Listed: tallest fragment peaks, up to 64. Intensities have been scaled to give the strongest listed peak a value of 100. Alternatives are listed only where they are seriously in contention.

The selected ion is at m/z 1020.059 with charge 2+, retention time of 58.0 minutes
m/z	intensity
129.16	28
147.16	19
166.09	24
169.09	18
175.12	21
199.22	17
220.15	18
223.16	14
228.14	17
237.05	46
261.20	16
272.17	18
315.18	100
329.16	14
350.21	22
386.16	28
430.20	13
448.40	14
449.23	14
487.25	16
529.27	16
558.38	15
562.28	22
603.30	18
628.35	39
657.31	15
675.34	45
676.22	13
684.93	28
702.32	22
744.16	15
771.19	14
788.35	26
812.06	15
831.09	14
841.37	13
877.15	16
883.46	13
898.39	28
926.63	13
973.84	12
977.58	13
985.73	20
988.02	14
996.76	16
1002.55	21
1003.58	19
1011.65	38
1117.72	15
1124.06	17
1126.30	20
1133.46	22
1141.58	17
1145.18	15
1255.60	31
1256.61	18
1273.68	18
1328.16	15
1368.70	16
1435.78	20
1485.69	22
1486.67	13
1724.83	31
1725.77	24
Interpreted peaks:
y1	147.16
y3	315.18
y4	386.16
y5	487.25
y6	558.38
y11	1141.58
y12	1256.61
y13++	657.31
y16++	841.37
b9	898.39
b12	1255.60
b12++	628.35
b13	1368.70
b13++	684.93
b17	1724.83
y11-H2O++	562.28
b17 iso1	1725.77
Possible identities:
- NSGVIRVGDEVEILATAPAK (secure)
Chemical formula: C88H151N25O30 | Calculated monoisotopic mass: 2038.1059 Da | Intensity explained: 34% | Backbone bonds with an ion: 11 of 19 | Observed mass: 2038.103 Da

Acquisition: The proteins underwent trypsin digestion. Fragment spectra were generated by HCD and measured on Orbitrap Fusion. MS2 resolution: low (0.5 m/z tolerance).